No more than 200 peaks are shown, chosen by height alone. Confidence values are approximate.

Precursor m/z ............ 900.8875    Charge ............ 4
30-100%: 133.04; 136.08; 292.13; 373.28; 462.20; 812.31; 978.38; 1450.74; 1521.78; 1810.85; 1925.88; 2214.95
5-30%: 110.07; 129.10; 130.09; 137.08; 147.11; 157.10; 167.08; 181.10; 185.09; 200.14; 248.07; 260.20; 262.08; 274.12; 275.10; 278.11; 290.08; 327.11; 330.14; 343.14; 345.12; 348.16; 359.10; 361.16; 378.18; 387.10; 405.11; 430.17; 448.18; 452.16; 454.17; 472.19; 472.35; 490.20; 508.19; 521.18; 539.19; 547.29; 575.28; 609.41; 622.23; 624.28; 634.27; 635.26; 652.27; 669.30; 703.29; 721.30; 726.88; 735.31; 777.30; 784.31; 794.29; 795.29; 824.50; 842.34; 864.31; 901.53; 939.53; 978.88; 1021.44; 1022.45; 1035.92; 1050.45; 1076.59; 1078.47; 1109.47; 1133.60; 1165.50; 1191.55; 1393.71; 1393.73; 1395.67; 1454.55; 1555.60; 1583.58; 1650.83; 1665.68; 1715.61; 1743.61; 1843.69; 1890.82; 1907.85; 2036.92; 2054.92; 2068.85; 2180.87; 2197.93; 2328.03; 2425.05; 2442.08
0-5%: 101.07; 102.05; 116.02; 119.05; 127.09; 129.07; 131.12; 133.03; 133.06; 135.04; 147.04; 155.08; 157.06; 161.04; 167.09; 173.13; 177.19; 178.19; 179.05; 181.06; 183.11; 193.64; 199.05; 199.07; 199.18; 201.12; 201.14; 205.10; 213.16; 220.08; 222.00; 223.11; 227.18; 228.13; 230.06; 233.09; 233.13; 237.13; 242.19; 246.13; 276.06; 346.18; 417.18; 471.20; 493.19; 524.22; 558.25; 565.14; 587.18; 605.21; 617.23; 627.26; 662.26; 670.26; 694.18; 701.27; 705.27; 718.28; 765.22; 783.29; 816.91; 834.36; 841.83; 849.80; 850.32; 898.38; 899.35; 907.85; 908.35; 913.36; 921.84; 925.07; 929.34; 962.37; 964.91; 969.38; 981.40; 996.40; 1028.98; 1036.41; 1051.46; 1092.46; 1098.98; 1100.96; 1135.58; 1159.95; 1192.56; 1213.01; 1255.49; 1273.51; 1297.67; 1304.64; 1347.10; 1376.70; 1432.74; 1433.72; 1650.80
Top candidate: YQC(+57.02)SLC(+57.02)PSYNIC(+57.02)EDC(+57.02)EAGPYGHDTNHVLLK, 99%
PTMs: carbamidomethylation on C3, carbamidomethylation on C6, carbamidomethylation on C12 and carbamidomethylation on C15
Theoretical neutral mass: 3599.5214 Da
Precursor error: -0.1 ppm
Bonds covered: 25 of 29
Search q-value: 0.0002
Observed mass: 3599.521 Da
Fragment assignments: y1+ (147.11); y2+ (260.20); y3+ (373.28); y4+ (472.35); y5+ (609.41); y7+ (824.50); y8+ (939.53); y9+ (1076.59); y10+ (1133.60); y12+ (1393.71); y13+ (1450.74); y14+ (1521.78); y15+ (1650.83); y16+ (1810.85); y17+ (1925.88); y18+ (2054.92); y19+ (2214.95); y20+ (2328.03); y21+ (2442.08); y26+++ (1021.44); b2+ (292.13); b3+ (452.16); b4+ (539.19); b5+ (652.27); b6+ (812.31); b8+ (996.40); b10+ (1273.51); y1-H2O+ (129.10); y1-NH3+ (130.09); y2-H2O+ (242.19); y12-NH3+ (1376.70); y13-H2O+ (1432.74); y13-NH3+ (1433.72); y15-H2O++ (816.91); y18-H2O+ (2036.92); y19-NH3+ (2197.93); y19-H2O++ (1098.98); y21-NH3+ (2425.05); b2-H2O+ (274.12); b2-NH3+ (275.10); b4-H2O+ (521.18); b5-H2O+ (634.27); b6-H2O+ (794.29); b6-NH3+ (795.29); b8-H2O+ (978.38); b10-H2O+ (1255.49); a5+ (624.28); a6+ (784.31); int. GP-CO (127.09); int. AG (129.07); int. GP (155.08); int. PS-CO (157.10); int. PS-H2O (167.08); int. SL-CO (173.13); int. SL-H2O (183.11); int. PS (185.09); int. LL-CO (199.18); int. NI-CO (200.14); int. SL (201.12); int. VL (213.16); int. C(+57.02)S-CO (220.08); int. LL (227.18); int. NI (228.13); int. C(+57.02)S-H2O (230.06); int. HV (237.13); int. C(+57.02)S (248.07); int. C(+57.02)E-CO (262.08); int. DC(+57.02) (276.06); int. YN (278.11); int. C(+57.02)E (290.08); int. C(+57.02)PS-H2O (327.11); int. PSY-H2O (330.14); int. C(+57.02)SL-H2O (343.14); int. C(+57.02)PS (345.12); int. PSY (348.16); int. C(+57.02)SL (361.16); int. C(+57.02)ED-H2O (387.10); int. C(+57.02)ED (405.11); int. PSYN (462.20); int. C(+57.02)PSY (508.19); int. PSYNI (575.28); int. PSYNIC(+57.02) (735.31); immonium Q (101.07); immonium E (102.05); immonium H (110.07); immonium C(cam) (133.04); immonium Y (136.08); immonium Y M+1 (137.08); int. NI-CO M+1 (201.14)

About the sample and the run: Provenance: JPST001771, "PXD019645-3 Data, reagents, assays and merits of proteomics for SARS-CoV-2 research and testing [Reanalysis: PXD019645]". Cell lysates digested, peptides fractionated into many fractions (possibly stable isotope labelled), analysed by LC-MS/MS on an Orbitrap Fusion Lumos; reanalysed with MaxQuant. Digestion enzyme: trypsin. Run on Orbitrap Fusion Lumos.